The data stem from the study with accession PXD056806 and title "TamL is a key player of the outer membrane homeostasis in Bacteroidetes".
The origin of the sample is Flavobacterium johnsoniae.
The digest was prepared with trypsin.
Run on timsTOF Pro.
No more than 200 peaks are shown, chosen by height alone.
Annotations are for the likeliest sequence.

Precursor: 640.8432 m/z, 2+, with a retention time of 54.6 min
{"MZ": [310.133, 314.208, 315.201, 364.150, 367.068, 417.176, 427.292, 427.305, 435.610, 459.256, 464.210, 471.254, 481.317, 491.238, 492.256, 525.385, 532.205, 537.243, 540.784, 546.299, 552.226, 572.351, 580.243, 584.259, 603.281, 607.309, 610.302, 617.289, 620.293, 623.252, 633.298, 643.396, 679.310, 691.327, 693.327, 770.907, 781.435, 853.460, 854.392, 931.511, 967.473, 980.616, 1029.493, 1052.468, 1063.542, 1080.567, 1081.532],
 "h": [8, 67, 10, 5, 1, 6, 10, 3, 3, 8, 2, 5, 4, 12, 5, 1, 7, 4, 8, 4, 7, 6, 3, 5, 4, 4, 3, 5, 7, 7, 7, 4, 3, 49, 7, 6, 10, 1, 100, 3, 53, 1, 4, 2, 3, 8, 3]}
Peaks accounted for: 620.29 = y(6), 691.33 = y(7), 854.39 = y(8), 967.47 = y(9), 1080.57 = y(10), 540.78 = y(10)^2, 314.21 = b(3), 427.29 = b(4), 1063.54 = y(10)-NH3, 572.35 = b(5)-H2O, 364.15 = YAE internal
Best hit: SILIYAESAEGK (prob. 0.99)
Chemical formula: C57H93N13O20
Calculated mass: 1279.6660 Da
Matched intensity: 65%
Neutral mass: 1279.672 Da
Order not fixed by the main ion series: S1-I2, E7-K12